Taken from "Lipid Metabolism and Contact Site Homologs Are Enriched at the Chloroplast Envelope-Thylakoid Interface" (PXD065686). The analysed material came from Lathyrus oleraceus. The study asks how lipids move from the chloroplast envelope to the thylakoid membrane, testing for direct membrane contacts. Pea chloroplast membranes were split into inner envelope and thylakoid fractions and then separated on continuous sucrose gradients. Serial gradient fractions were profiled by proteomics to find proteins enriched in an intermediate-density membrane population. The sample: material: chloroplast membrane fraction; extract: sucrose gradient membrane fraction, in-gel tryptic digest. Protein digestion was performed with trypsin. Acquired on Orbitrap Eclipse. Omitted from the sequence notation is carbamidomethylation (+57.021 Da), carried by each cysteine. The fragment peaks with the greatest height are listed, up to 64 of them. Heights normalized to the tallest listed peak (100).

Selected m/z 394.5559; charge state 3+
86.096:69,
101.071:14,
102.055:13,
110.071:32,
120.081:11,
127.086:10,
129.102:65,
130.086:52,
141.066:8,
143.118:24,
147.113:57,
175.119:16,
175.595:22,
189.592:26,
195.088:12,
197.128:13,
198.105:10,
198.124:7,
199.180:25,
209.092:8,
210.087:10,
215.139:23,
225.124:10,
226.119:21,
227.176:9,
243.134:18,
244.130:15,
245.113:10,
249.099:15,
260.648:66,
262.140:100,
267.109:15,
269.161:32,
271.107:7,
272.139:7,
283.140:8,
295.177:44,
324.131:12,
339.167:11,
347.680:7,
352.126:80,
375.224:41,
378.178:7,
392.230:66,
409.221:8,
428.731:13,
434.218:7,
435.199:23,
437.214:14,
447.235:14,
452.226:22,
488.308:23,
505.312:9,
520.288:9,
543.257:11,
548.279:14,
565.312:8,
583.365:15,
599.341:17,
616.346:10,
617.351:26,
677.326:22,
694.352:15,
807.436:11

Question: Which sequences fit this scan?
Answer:
1. KEHGIELIDK	99%

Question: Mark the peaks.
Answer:
imm L/I: 86.096
imm E: 102.055
imm H: 110.071
y_1-H2O+: 129.102
y_1-NH3+: 130.086
y_1+: 147.113
b_3-NH3++: 189.592
internal HG: 195.088
b_3++: 198.105
internal LI-CO: 199.180
internal IE-CO: 215.139
internal IE-H2O: 225.124
internal LI: 227.176
internal IE: 243.134
y_2-H2O+: 244.130
y_2-NH3+: 245.113
internal EH-H2O: 249.099
y_2+: 262.140
internal EH: 267.109
internal EHG: 324.131
b_6-NH3++: 339.167
b_6++: 347.680
y_3+: 375.224
b_3-NH3+: 378.178
b_4-H2O+: 434.218
b_4-NH3+: 435.199
internal EHGI: 437.214
b_4+: 452.226
y_4+: 488.308
b_5-NH3+: 548.279
b_5+: 565.312
y_5-H2O+: 599.341
y_5+: 617.351
b_6-NH3+: 677.326
b_6+: 694.352
b_7+: 807.436

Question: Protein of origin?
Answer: peptidylprolyl isomerase (O22636, Pisum sativum), residues 186 to 195; it is shared, with other genes numbering 1.